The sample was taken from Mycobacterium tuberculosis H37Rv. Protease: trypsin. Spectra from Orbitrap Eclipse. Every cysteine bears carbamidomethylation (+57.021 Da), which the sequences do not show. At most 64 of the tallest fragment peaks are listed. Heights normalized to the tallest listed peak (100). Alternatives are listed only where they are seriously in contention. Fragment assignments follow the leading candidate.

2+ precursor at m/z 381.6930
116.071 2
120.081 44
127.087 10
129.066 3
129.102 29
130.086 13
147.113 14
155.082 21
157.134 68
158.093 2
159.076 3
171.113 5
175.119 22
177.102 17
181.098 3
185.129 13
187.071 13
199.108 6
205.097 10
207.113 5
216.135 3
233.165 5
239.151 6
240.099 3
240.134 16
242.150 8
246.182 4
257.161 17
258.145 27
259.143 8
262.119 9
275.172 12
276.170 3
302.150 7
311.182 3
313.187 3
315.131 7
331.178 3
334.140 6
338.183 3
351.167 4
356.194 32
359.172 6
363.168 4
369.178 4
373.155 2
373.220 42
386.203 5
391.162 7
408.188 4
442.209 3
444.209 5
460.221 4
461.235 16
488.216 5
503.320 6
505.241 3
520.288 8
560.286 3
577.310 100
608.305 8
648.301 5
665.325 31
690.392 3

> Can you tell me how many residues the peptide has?
7 residues.

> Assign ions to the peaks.
147.113 -> y(1) | 275.172 -> y(2) | 461.235 -> y(4) | 608.305 -> y(5) | 665.325 -> y(6) | 155.082 -> b(2) | 302.150 -> b(3) | 359.172 -> b(4) | 488.216 -> b(5) | 129.102 -> y(1)-18 | 130.086 -> y(1)-17 | 257.161 -> y(2)-18 | 258.145 -> y(2)-17 | 386.203 -> y(3)-18 | 444.209 -> y(4)-17 | 648.301 -> y(6)-17 | 127.087 -> a(2) | 331.178 -> a(4) | 460.221 -> a(5) | 262.119 -> GFG internal | 315.131 -> GEQ internal | 334.140 -> FGE internal | 391.162 -> GFGE internal | 120.081 -> immonium F

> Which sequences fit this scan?
PGFGEQK (99%)